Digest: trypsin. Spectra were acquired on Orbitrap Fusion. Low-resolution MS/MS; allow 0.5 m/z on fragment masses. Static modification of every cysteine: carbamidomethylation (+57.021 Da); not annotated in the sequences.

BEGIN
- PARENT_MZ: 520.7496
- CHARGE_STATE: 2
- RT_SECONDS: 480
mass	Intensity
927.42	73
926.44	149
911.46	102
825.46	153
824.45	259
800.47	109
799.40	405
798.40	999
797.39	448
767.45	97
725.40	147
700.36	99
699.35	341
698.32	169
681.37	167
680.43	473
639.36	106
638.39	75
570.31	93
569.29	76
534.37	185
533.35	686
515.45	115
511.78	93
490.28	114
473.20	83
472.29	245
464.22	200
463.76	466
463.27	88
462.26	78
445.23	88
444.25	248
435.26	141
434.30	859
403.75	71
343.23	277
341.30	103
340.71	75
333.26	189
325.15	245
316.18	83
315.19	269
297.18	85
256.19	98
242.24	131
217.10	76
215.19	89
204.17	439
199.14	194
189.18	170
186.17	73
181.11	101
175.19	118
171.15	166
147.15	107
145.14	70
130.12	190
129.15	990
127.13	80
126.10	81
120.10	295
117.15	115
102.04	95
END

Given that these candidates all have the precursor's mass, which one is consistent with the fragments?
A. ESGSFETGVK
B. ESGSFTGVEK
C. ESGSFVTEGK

Answer C: ESGSFVTEGK.

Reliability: 99%
Marked peaks:
102.04	a1
120.10	immonium F
129.15	y1-H2O
147.15	y1
186.17	y2-H2O
189.18	a2
199.14	b2-H2O
204.17	y2
217.10	b2
256.19	b3-H2O
315.19	y3-H2O
333.26	y3
340.71	y6++
343.23	b4-H2O
403.75	y8-H2O++
434.30	y4
435.26	y4 13C
490.28	b5-H2O
511.78	p-H2O++
533.35	y5
534.37	y5 13C
680.43	y6
681.37	y6 13C
767.45	y7
824.45	y8
825.46	y8 13C
911.46	y9